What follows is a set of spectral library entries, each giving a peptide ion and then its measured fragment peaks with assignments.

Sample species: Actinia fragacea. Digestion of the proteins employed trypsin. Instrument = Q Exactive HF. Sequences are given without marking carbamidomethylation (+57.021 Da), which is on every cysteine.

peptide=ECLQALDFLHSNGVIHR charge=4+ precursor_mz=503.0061
101.071/219 <imm. Q>
102.055/216 <a1>
110.071/673 <imm. H>
120.081/553 <imm. F>
129.066/548
129.102/257
130.086/91
131.118/153
132.101/133
133.043/72 <imm. C(cam)>
133.085/130
136.075/336
143.117/82
147.076/168
147.112/230
149.044/70
155.081/127
157.133/385
159.076/131
159.091/292
167.055/329
173.091/65
173.128/215
175.118/402 <y1>
181.060/68
183.112/92
185.128/197
187.144/691
197.127/80
199.180/171
200.139/251
201.123/263
215.138/221
225.097/99
225.123/77
227.174/67
228.133/105
229.118/109
233.164/157
234.123/65
235.107/144
239.093/111
242.149/245
244.074/242
246.126/117
251.149/147
260.196/76
261.159/69
263.102/141
272.069/516 <b2-H2O>
290.080/237 <b2>
294.144/90
296.159/72
299.061/1000
307.142/71
312.156/86
312.177/312 <y2>
313.185/79 <internal-LQA>
333.191/141
344.975/96
357.156/91
359.028/174
376.185/96 <internal-LDF>
385.152/227 <b3-H2O>
402.179/94 <internal-CLQ>
410.203/66
411.185/65
415.035/376
425.261/493 <y3>
449.220/64
451.241/175 <y8-H2O++>
460.245/496 <y8++>
513.207/84 <b4-H2O>
513.245/75 <internal-DFLH>
516.785/167 <y9++>
530.281/199
531.223/79 <b4>
581.349/144 <y5>
584.242/65 <b5-H2O>
590.319/276 <y10++>
593.291/223
602.256/120 <b5>
638.830/98 <y11-H2O++>
639.326/189 <y11-NH3++>
645.385/74
647.834/630 <y11++>
664.301/84
695.392/205 <y6>
704.376/201 <y12++>
733.431/66
739.895/217 <y13++>
765.399/76 <y7-NH3>
775.303/154
779.368/141
782.424/737 <y7>
792.461/413
795.410/130 <y14-NH3++>
804.427/108
891.461/289
919.483/350 <y8>
Match confidence: high

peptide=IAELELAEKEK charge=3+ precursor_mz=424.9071
102.055/388 <imm. E>
104.053/133
110.071/122
120.081/219
129.102/564 <y1-H2O>
130.086/210 <y1-NH3>
136.075/289
143.118/78
147.112/320 <y1>
155.081/126
157.133/702 <a2>
158.092/48
159.091/124
170.059/107
173.091/566
175.089/70
175.118/393
185.128/513 <b2>
197.128/322
199.180/112
200.139/115
201.086/1000
201.122/66
210.572/115
215.138/751
219.112/53
225.123/186
228.133/96
229.128/63
230.077/103
240.133/235
243.133/593
244.165/57
246.123/239
246.155/121
247.107/209
258.144/196 <y2-H2O>
264.133/122
274.118/139
276.155/167 <y2>
278.151/51
280.181/50
286.174/51 <a3>
288.202/51
296.159/56 <b3-H2O>
314.170/404 <b3>
329.181/52 <internal-AEK>
352.181/104
354.165/137 <internal-ELE-H2O>
356.217/83 <internal-LEL>
359.208/92 <y6++>
359.238/122
372.175/110 <internal-ELE>
381.152/50
386.239/57 <y3-H2O>
403.228/141
404.249/374 <y3>
414.725/180 <y7-H2O++>
416.736/742
417.724/94
427.254/73 <b4>
440.212/61
443.212/257 <internal-AELE>
446.270/739
458.222/99 <internal-AEKE>
466.251/74
467.247/68
480.272/312 <y8++>
486.264/58
515.279/89 <y4-H2O>
529.342/56
533.291/348 <y4>
535.788/296 <y9-H2O++>
544.794/124 <y9++>
550.262/65
550.299/51
556.298/95 <b5>
559.354/620
562.298/62
571.306/92 <y10-H2O++>
580.312/372 <y10++>
586.317/58 <y5-H2O>
599.347/57
604.327/825 <y5>
618.361/58
621.331/84
624.297/121
644.368/60
645.373/103
663.346/65
682.335/63
700.348/69
716.407/72
717.411/925 <y6>
722.415/79
737.381/126
813.428/60
828.441/138 <y7-H2O>
846.453/790 <y7>
959.536/418 <y8>
Match confidence: high

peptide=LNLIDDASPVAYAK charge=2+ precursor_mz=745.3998
101.071/30
102.055/31
104.053/21
110.071/41
120.081/153
129.102/108 <y1-H2O>
130.086/36 <y1-NH3>
133.043/44
136.075/597 <imm. Y>
141.102/53
147.112/94 <y1>
158.092/33
159.091/52
166.086/56
169.133/29 <internal-PV-CO>
171.112/26 <internal-VA>
173.128/337
175.119/107
183.113/98
185.165/28
187.144/27
189.086/34
197.128/39 <internal-PV>
199.180/110 <internal-LI-CO>
200.138/117 <a2>
201.123/489 <y2-NH3>
207.112/24 <internal-AY-CO>
211.107/85 <b2-NH3>
211.143/34
213.159/27
217.081/213
218.150/62 <y2>
225.123/21
226.118/22
227.175/29 <internal-LI>
228.134/1000 <b2>
229.154/24
235.107/26 <internal-AY>
243.133/27
249.122/152
251.103/25
257.150/25
267.133/208
268.165/49 <internal-PVA>
272.159/31
272.174/36
276.154/27
279.097/210
284.160/35 <internal-SPV>
286.103/26
296.122/23
296.196/97
300.170/29
313.221/23 <a3>
318.144/22
319.165/64
323.207/22 <b3-H2O>
337.186/24
341.217/439 <b3>
362.134/83
364.149/154
364.186/79 <y3-NH3>
380.144/214
381.211/104 <y3>
382.160/31
392.180/48
399.187/34
409.279/111
426.304/26
431.229/22 <internal-PVAY>
452.248/155 <y4>
479.212/77
484.202/22
502.265/30 <internal-PVAYA>
509.201/34
527.213/126
545.221/32
552.262/26
562.248/46
580.259/94
648.370/197 <y6>
656.286/48
688.383/23
699.849/23
707.823/39
722.832/37
727.326/58
735.398/117 <y7>
736.343/39
793.360/32
806.437/89 <y8>
819.348/42
904.468/22
906.418/25
921.463/137 <y9>
1036.491/537 <y10>
1149.574/249 <y11>
1172.498/31
1262.664/96 <y12>
1314.576/23
Match confidence: high

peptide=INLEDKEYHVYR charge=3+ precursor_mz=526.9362
101.071/53
102.055/114 <imm. E>
110.071/930 <imm. H>
112.087/45 <imm. R-NH3>
120.081/184
129.102/541
130.086/99
133.043/77
136.075/201 <imm. Y>
138.066/92
141.102/116
147.112/147
155.118/57
157.097/44
157.133/58
158.092/49 <y1-NH3>
159.091/42
164.118/55
169.097/61
173.128/56
175.118/375 <y1>
183.112/386
185.055/53
185.092/47
185.128/82
197.128/42
199.180/46
200.139/495 <a2>
201.123/118
203.066/45
209.103/55
209.139/836 <internal-HV-CO>
210.321/83
211.107/216 <b2-NH3>
215.138/123 <internal-LE-CO>
226.118/106
228.134/618 <b2>
229.117/48
232.111/64
237.134/667 <internal-HV>
238.118/63
243.133/70 <internal-LE>
244.128/96 <internal-DK>
244.165/60
246.127/46
253.092/82
270.144/54
287.657/116 <y4++>
301.129/46 <internal-YH>
321.155/44 <y2-NH3>
335.149/55
338.181/288 <y2>
355.161/61
357.177/52 <internal-NLE>
366.192/168
369.189/67 <y5++>
383.197/164
417.707/53
437.249/316 <y3>
451.224/48 <y10+++>
452.730/44
455.275/44
483.271/77
489.243/75 <y7-NH3++>
497.757/196 <y7++>
553.309/78
555.271/301 <y8++>
570.334/462
574.308/401 <y4>
597.296/192
610.786/292 <y9-H2O++>
613.237/71
615.297/54
619.792/248 <y9++>
668.335/123
669.400/162
676.333/388 <y10++>
681.325/107
712.307/80
716.334/45
724.842/157 <y11-NH3++>
725.345/164 <y11-NH3++ M+1>
733.353/327 <y11++>
737.369/532 <y5>
738.837/83
745.424/78
757.327/62
765.386/199
778.356/46
816.470/1000
825.388/45
848.398/41 <y6-H2O>
852.419/91
866.412/492 <y6>
915.538/286
916.418/79
939.451/74
994.510/141 <y7>
1109.535/250 <y8>
1238.576/204 <y9>
Match confidence: high

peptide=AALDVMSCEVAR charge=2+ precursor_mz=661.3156
101.071/26
102.055/27 <imm. E>
104.053/58 <imm. M>
110.071/30
115.087/132 <a2>
120.081/44
129.066/20
129.102/69
130.086/26
133.043/15 <imm. C(cam)>
136.075/168
143.081/261 <b2>
147.112/46
157.133/43 <internal-AL-CO>
158.092/14 <y1-NH3>
159.076/15
159.091/20
171.112/18 <internal-VA>
173.128/14
175.089/43
175.118/121 <y1>
182.080/39
183.148/16
185.128/38 <internal-AL>
186.087/15
187.107/46 <internal-DV-CO>
193.097/17
197.128/45
201.123/48 <internal-LD-CO>
203.084/18
203.121/24 <internal-VM-CO>
210.405/40
211.143/67
215.102/35 <internal-DV>
216.097/16
229.118/142 <internal-LD>
231.116/17 <internal-VM>
235.144/18
239.102/26
242.149/28
244.093/32
246.155/58 <y2>
249.159/20
251.102/14
256.165/117 <b3>
258.108/22
260.139/19
263.139/15
265.117/14
277.154/16
286.138/57
288.133/18
293.112/24
300.154/108 <internal-ALD>
300.191/26
310.212/25
315.129/14
325.186/15
328.185/74 <internal-LDV>
345.223/63 <y3>
353.181/19 <b4-H2O>
357.175/109
371.191/286 <b4>
371.227/14
377.111/19 <internal-SCE>
399.222/34 <internal-ALDV>
409.207/25
425.239/27
442.264/73 <a5>
467.218/17 <y8-H2O++>
470.258/63 <b5>
474.266/45 <y4>
476.184/15
476.222/20 <y8++>
488.219/14
502.231/16
508.152/19 <internal-MSCE>
563.292/22
581.299/33
628.375/15
634.294/125 <y5>
715.406/23
721.326/632 <y6>
791.414/24
834.355/34 <y7-H2O>
852.367/1000 <y7>
862.442/16
934.420/18
951.435/406 <y8>
955.463/18
969.432/16
976.483/19
1033.436/14
1045.537/14
1048.452/23 <y9-H2O>
1063.515/54
1066.462/613 <y9>
1162.584/37
1171.637/16
1179.546/110 <y10>
Match confidence: high